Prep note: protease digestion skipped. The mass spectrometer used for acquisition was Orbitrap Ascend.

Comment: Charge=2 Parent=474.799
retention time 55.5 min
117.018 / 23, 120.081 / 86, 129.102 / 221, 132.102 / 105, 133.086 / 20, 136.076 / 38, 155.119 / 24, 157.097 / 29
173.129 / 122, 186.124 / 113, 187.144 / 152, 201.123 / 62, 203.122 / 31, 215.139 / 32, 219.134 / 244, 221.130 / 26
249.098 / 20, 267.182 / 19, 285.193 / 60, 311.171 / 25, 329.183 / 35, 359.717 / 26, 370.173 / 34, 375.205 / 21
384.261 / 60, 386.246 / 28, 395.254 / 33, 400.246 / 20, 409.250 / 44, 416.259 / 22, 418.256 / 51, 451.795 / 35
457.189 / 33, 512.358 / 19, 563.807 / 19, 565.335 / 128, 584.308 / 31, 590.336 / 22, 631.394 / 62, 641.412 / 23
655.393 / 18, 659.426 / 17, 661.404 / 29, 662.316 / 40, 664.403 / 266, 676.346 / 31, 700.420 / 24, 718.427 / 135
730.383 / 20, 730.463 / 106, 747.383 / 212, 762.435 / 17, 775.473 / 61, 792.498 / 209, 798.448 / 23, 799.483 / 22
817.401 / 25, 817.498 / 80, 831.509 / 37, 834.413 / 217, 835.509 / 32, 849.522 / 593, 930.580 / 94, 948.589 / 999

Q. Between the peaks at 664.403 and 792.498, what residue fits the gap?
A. A residue mass of 128.095, that of lysine (K), matches the observed gap of 128.095.

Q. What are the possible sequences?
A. VGKVKFASL (99%)

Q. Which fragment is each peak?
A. 120.081 is immonium F, 129.102 is a2, 132.102 is y1, 157.097 is b2, 186.124 is internal GK, 201.123 is y2-H2O, 219.134 is y2, 267.182 is b3-H2O, 285.193 is b3, 384.261 is b4, 400.246 is b8-H2O++, 409.250 is b8++, 416.259 is y8-H2O++, 512.358 is b5, 565.335 is y5, 641.412 is b6-H2O, 659.426 is b6, 664.403 is y6, 730.463 is b7, 775.473 is y7-NH3, 792.498 is y7, 799.483 is b8-H2O, 817.498 is b8, 831.509 is y8-H2O, 849.522 is y8, 948.589 is precursor

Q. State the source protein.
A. ER membrane protein complex subunit 1 (EMC1, Q8N766), residues 37 to 45.

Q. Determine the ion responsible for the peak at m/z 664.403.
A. Ion: y6. m/z: 664.403. Corresponds to the last 6 residues (VKFASL), charge 1+.